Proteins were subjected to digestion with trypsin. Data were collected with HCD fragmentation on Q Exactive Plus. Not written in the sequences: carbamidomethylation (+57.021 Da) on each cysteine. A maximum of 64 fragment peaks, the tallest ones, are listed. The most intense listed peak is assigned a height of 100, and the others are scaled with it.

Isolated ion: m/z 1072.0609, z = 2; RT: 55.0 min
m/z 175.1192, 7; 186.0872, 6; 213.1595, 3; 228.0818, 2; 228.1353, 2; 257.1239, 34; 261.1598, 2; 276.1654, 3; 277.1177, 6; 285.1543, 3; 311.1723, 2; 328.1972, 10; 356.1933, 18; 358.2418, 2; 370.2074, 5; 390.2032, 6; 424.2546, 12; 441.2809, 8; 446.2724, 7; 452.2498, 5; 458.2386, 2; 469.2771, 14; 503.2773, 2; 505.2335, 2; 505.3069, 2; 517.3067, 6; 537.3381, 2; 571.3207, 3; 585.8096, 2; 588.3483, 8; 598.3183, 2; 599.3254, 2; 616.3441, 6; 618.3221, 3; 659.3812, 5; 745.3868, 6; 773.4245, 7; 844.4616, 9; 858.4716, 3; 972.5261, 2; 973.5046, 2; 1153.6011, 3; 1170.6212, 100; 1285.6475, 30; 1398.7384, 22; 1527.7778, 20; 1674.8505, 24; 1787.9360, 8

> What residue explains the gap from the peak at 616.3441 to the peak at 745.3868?
The step is 129.0427; glutamate (E) has residue mass 129.0426 and matches it.

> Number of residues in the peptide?
Peptide length = 21 residues.

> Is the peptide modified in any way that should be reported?
Modifications to report: none.

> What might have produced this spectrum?
AGQVLFELDPTQANAAAGITR
Match probability: 99%

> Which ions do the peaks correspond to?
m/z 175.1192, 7 y(1); 186.0872, 6 int GQ; 213.1595, 3 int VL; 228.0818, 2 none; 228.1353, 2 int QV; 257.1239, 34 b(3); 261.1598, 2 int LF; 276.1654, 3 y(2); 277.1177, 6 int FE; 285.1543, 3 int GQV; 311.1723, 2 none; 328.1972, 10 a(4); 356.1933, 18 b(4); 358.2418, 2 none; 370.2074, 5 none; 390.2032, 6 int LFE; 424.2546, 12 none; 441.2809, 8 a(5); 446.2724, 7 y(4); 452.2498, 5 b(5)-NH3; 458.2386, 2 none; 469.2771, 14 b(5); 503.2773, 2 none; 505.2335, 2 none; 505.3069, 2 none; 517.3067, 6 y(5); 537.3381, 2 none; 571.3207, 3 y(6)-NH3; 585.8096, 2 y(12)++; 588.3483, 8 y(6); 598.3183, 2 none; 599.3254, 2 b(6)-NH3; 616.3441, 6 b(6); 618.3221, 3 none; 659.3812, 5 y(7); 745.3868, 6 b(7); 773.4245, 7 y(8); 844.4616, 9 y(9); 858.4716, 3 b(8); 972.5261, 2 y(10); 973.5046, 2 b(9); 1153.6011, 3 b(11)-H2O; 1170.6212, 100 y(12); 1285.6475, 30 y(13); 1398.7384, 22 y(14); 1527.7778, 20 y(15); 1674.8505, 24 y(16); 1787.9360, 8 y(17)

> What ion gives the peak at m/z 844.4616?
The ion y(9) accounts for m/z 844.4616: the last 9 residues (ANAAAGITR), charge 1+.